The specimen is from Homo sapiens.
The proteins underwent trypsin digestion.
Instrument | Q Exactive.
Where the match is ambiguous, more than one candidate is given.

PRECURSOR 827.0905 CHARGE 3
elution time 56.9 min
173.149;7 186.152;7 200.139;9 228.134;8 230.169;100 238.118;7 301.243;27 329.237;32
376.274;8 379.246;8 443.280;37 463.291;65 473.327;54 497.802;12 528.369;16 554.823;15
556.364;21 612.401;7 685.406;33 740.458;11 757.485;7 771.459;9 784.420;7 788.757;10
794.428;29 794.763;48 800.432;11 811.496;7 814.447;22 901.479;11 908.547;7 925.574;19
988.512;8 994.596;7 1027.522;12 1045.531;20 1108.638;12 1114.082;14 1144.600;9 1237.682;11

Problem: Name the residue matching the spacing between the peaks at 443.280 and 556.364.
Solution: They sit 113.084 apart, and that matches leucine or isoleucine (L/I) (residue mass 113.084).

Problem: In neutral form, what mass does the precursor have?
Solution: 2478.250 Da, obtained as 3 × (m/z − 1.00728).

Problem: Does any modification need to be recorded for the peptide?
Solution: Yes, report a TMT 6/10/11-plex tag on the N-terminus, phosphorylation on S12 and a TMT 6/10/11-plex tag on K19.

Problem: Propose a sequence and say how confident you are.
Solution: (tmt)-VNLEESSGVENS(ph)PAGARPK(tmt)
P(correct): 0.99
Close rivals: n/a

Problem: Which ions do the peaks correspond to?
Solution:
376.274: y1 +K(tmt)
473.327: y2 +P
757.485: y5 +GAR
379.246: y5++
925.574: y7 +PA
463.291: y7++
329.237: b1 +(tmt)-V
443.280: b2 +N
556.364: b3 +L
685.406: b4 +E
814.447: b5 +E
901.479: b6 +S
988.512: b7 +S
1045.531: b8 +G
1144.600: b9 +V
612.401: y3-NH3
740.458: y5-NH3
811.496: y6-NH3
908.547: y7-NH3
994.596: y8-H3PO4
497.802: y8-H3PO4++
1108.638: y9-H3PO4
554.823: y9-H3PO4++
1237.682: y10-H3PO4
784.420: y14-H3PO4++
1027.522: b8-H2O
301.243: a1
528.369: a3
794.428: parent-H3PO4+++
200.139: internal NL-CO
228.134: internal NL
230.169: tag ion
794.763: parent-H3PO4+++ isotope